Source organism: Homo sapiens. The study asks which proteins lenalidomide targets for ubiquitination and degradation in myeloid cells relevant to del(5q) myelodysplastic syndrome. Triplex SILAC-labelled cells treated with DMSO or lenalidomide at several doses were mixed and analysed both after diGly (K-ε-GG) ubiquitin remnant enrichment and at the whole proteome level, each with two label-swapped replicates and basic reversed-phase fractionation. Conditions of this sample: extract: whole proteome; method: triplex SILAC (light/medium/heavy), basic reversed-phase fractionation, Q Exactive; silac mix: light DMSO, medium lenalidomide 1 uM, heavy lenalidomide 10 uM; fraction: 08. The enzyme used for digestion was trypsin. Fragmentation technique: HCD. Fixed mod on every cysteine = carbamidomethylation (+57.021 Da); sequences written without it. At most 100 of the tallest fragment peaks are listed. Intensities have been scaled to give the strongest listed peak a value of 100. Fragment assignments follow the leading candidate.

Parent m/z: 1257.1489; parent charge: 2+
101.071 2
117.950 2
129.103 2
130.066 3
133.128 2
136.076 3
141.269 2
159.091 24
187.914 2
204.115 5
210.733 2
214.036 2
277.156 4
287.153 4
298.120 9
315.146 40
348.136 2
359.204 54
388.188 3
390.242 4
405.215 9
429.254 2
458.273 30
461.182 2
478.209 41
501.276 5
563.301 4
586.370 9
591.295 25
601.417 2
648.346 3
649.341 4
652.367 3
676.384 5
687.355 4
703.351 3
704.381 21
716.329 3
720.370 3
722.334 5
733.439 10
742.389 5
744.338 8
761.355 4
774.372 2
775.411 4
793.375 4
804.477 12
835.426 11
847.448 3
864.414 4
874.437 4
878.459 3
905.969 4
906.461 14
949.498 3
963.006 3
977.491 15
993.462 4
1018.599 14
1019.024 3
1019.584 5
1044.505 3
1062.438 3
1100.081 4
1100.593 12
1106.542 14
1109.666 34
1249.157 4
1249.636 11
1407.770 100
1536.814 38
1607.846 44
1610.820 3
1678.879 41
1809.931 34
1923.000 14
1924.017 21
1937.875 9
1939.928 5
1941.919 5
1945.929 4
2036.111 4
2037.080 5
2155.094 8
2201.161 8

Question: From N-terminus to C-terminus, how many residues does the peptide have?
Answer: It has 21 residues.

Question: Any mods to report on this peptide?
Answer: No, none.

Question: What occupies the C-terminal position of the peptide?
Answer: R (arginine).

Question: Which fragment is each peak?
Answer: y3 +PSR at 359.204 | y4 +V at 458.273 | y5 +K at 586.370 | y6 +F at 733.439 | y7 +A at 804.477 | y9 +TI at 1018.599 | y12 +PYE at 1407.770 | y13 +E at 1536.814 | y14 +A at 1607.846 | y15 +A at 1678.879 | y16 +M at 1809.931 | y17 +L at 1923.000 | y18 +L at 2036.111 | y19++ +Y at 1100.081 | b2 +WQ at 315.146 | b3 +Y at 478.209 | b4 +L at 591.295 | b5 +L at 704.381 | b6 +M at 835.426 | b7 +A at 906.461 | b8 +A at 977.491 | b9 +E at 1106.542 | b18 at 2155.094 | b2-NH3 at 298.120 | b3-NH3 at 461.182 | b5-NH3 at 687.355 | a2 at 287.153 | a4 at 563.301 | a5 at 676.384 | a7 at 878.459 | a8 at 949.498 | internal YL at 277.156 | internal YLL at 390.242 | internal QYL at 405.215 | internal LLMA at 429.254 | immonium Q at 101.071 | immonium Y at 136.076 | immonium W at 159.091 | y17 13C at 1924.017

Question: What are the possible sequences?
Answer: WQYLLMAAEPYETIAFKVPSR 0.99

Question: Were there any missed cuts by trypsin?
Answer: 1, located after K17.

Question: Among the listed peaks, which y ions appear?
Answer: y3, y4, y5, y6, y7, y9, y12, y13, y14, y15, y16, y17, y18 and y19.

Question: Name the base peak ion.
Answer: That's y12 at m/z 1407.770, in other words the last 12 residues (PYETIAFKVPSR), charge 1+.